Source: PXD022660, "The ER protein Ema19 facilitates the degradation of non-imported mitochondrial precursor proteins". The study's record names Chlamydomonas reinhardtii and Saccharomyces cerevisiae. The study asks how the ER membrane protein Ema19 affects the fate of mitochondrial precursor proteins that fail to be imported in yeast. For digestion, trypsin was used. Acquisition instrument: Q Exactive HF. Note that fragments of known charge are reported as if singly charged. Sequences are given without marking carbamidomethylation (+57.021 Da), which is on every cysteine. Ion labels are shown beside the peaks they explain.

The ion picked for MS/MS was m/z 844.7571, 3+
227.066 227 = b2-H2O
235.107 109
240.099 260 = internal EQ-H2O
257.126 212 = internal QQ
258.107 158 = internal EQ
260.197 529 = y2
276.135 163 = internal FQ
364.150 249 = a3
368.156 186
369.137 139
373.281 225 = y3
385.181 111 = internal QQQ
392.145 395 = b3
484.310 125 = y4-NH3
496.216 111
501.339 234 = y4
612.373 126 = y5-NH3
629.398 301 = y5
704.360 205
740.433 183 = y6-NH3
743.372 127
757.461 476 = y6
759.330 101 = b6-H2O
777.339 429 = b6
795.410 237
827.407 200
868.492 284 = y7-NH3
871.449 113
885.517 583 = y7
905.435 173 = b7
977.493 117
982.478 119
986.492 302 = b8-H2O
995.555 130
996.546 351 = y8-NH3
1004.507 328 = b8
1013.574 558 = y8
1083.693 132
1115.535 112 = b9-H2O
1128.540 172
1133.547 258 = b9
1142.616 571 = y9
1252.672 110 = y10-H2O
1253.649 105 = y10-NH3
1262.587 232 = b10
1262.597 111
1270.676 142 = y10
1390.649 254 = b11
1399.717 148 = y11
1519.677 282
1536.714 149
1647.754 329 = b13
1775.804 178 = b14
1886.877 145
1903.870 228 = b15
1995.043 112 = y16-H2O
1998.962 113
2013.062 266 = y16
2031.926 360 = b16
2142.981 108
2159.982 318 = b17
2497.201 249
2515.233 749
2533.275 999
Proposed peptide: [Acetyl]-SDFQKEKVEEQEQQQQQIIK - high, 99%
Modifications: acetylation on the N-terminus | Formula: C108H174N30O40 | Calculated mass: 2531.2504 Da | Intensity explained: 68% | Cleavages seen: 15 of 19 | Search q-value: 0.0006 | Source protein: Small ribosomal subunit protein uS10 (RPS20, P38701) | Species: Saccharomyces cerevisiae | Precursor neutral mass: 2531.249 Da | Order taken from the database: S1-F3, K5-E6, I19-K20